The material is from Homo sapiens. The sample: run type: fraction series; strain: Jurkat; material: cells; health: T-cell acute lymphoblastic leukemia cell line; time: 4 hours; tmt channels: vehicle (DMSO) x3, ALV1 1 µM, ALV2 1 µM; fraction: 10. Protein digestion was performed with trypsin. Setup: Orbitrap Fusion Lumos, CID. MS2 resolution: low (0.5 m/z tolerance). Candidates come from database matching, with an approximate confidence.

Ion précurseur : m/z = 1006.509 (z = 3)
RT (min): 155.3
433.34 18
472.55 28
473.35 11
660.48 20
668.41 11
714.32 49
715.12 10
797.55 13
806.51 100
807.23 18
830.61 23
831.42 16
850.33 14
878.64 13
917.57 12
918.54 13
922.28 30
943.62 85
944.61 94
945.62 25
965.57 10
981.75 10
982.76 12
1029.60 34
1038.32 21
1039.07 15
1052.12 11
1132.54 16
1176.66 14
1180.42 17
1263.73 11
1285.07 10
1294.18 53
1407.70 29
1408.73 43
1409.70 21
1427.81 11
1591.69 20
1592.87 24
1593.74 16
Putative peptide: no reliable match
Observed mass: 3016.505 Da